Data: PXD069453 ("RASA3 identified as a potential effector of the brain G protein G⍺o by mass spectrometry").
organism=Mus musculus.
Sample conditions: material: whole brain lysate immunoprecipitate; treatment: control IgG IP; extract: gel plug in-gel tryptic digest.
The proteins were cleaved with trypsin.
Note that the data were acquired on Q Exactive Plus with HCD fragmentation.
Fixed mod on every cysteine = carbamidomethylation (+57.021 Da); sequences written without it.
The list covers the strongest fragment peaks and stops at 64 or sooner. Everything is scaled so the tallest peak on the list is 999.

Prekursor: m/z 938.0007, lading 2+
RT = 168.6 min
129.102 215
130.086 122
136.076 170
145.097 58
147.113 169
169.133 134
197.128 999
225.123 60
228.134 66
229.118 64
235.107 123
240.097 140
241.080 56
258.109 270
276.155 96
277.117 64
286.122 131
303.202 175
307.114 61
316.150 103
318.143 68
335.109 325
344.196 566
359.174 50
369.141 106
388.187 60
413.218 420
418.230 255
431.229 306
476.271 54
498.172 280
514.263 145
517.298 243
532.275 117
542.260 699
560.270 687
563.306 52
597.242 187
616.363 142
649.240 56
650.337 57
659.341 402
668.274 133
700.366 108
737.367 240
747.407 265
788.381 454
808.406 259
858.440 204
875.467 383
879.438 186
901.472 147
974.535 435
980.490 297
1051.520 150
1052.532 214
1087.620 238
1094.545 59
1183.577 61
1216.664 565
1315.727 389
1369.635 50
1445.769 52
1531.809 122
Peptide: [Delta:H(2)C(2)]-LGFSEVELVQMVVDGVK (prob. 0.90)
Modified residues: an acetaldehyde adduct on the N-terminus
Theoretical neutral mass: 1873.9859 Da
Mass error: +0.5 ppm
Bonds covered: 14 of 16
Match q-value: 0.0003
Organism: Mus musculus
Stretches of unproven order: L1-G2, G15-V16
Fragment assignments:
129.102 215 y1-18
130.086 122 y1-17
136.076 170 unknown
145.097 58 unknown
147.113 169 y1
169.133 134 a2
197.128 999 b2
225.123 60 unknown
228.134 66 internal VQ
229.118 64 internal EV
235.107 123 internal FS
240.097 140 unknown
241.080 56 unknown
258.109 270 unknown
276.155 96 unknown
277.117 64 unknown
286.122 131 unknown
303.202 175 y3
307.114 61 unknown
316.150 103 internal SEV
318.143 68 unknown
335.109 325 unknown
344.196 566 b3
359.174 50 internal VQM
369.141 106 unknown
388.187 60 unknown
413.218 420 b4-18
418.230 255 y4
431.229 306 b4
476.271 54 unknown
498.172 280 unknown
514.263 145 unknown
517.298 243 y5
532.275 117 a5
542.260 699 b5-18
560.270 687 b5
563.306 52 unknown
597.242 187 unknown
616.363 142 y6
649.240 56 unknown
650.337 57 unknown
659.341 402 b6
668.274 133 unknown
700.366 108 unknown
737.367 240 unknown
747.407 265 y7
788.381 454 b7
808.406 259 unknown
858.440 204 y8-17
875.467 383 y8
879.438 186 unknown
901.472 147 b8
974.535 435 y9
980.490 297 unknown
1051.520 150 unknown
1052.532 214 unknown
1087.620 238 y10
1094.545 59 unknown
1183.577 61 unknown
1216.664 565 y11
1315.727 389 y12
1369.635 50 unknown
1445.769 52 unknown
1531.809 122 y14